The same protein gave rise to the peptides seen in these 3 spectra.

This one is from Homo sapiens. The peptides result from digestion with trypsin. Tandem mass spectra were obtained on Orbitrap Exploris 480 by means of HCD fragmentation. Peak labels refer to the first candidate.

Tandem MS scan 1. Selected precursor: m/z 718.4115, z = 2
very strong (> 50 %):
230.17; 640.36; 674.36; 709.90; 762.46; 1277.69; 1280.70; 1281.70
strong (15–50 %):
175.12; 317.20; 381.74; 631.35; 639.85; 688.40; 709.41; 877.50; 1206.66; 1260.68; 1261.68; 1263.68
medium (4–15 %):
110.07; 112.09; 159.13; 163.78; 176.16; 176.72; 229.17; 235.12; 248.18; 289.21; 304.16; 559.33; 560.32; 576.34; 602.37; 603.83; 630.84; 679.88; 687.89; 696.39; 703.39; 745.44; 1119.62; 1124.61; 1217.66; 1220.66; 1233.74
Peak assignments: 112.09 imm(R-NH3), 175.12 y1, 230.17 cleaved tag, 289.21 a1, 304.16 y2, 317.20 b1, 381.74 y4++, 559.33 b3, 560.32 y7++, 631.35 b7++, 674.36 b4, 709.41 prec-H2O++, 709.90 prec-NH3++, 745.44 y4-NH3, 762.46 y4, 877.50 y5, 1119.62 y7, 1261.68 b7
Candidate: [TMT6plex]-SLEDK[TMT6plex]TER (prob. 95%)

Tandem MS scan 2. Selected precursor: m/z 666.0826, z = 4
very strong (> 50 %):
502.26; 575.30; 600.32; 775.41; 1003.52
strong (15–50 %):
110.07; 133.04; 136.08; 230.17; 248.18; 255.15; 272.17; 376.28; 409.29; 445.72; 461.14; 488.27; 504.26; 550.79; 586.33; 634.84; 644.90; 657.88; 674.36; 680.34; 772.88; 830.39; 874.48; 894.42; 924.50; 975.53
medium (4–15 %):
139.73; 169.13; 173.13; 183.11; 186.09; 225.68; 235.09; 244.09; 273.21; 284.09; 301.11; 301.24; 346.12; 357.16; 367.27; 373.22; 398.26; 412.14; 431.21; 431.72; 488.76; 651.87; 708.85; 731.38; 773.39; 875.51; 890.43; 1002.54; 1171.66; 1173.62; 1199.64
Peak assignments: 133.04 imm(C(cam)), 186.09 int(GQ), 230.17 cleaved tag, 244.09 int(QD), 255.15 y2-NH3, 272.17 y2, 301.11 int(GQD), 346.12 int(C[Carbamidomethyl]GQ), 357.16 int(PVC[Carbamidomethyl]), 373.22 y3, 445.72 b5++, 461.14 int(C[Carbamidomethyl]GQD), 502.26 b6++, 504.26 y4, 550.79 b7++, 575.30 y5, 600.32 b8++, 674.36 y6, 680.34 b9++, 708.85 b10++, 772.88 b11++, 775.41 y7, 830.39 b12++, 874.48 y8, 894.42 b13++, 1002.54 y9, 1003.52 b6, 1199.64 b8
Candidate: [TMT6plex]-RQEC[Carbamidomethyl]SIPVC[Carbamidomethyl]GQDQVTVAMTPR (prob. 99%)

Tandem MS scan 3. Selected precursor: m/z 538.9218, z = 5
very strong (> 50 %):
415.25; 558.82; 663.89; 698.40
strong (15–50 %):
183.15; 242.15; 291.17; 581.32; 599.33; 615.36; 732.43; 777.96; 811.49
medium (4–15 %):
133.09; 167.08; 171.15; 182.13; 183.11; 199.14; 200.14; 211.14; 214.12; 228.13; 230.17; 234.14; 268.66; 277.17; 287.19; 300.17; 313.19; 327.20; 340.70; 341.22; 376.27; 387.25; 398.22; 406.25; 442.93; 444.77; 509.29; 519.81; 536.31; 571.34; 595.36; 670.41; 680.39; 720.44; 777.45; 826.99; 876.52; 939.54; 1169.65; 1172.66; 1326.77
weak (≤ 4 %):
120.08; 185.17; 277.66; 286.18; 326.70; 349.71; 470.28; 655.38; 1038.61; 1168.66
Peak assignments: 171.15 int(VV-CO), 183.15 int(LP-CO), 199.14 int(VV), 200.14 int(QV-CO), 211.14 int(LP), 214.12 int(VN), 228.13 int(QV), 230.17 cleaved tag, 242.15 int(LQ), 268.66 y2++, 287.19 b1, 313.19 int(VVN), 327.20 int(QVV), 341.22 int(VLQ), 376.27 y1, 387.25 a2, 398.22 b2-NH3, 415.25 b2, 442.93 y9+++, 444.77 y5++, 509.29 y6++, 536.31 y2, 558.82 y7++, 571.34 a4, 581.32 b4-H2O, 595.36 int(PIVER), 599.33 b4, 615.36 y8++, 655.38 y9-NH3++, 663.89 y9++, 670.41 a5, 680.39 b5-H2O, 698.40 b5, 720.44 y10++, 732.43 y4, 777.45 y11++, 777.96 y11++ isotope, 811.49 b6, 826.99 y12++, 876.52 y13++, 939.54 b7, 1038.61 b8, 1326.77 y9
Candidate: [TMT6plex]-GQPSVLQVVNLPIVERPVC[Carbamidomethyl]K[TMT6plex] (prob. 99%)

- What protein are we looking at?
  Prothrombin (F2, P00734).

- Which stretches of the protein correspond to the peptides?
  RQECSIPVCGQDQVTVAMTPR (178-198), SLEDKTER (346-353), GQPSVLQVVNLPIVERPVCK (518-537).

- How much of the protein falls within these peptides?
  8%, that is 49 of 622 residues.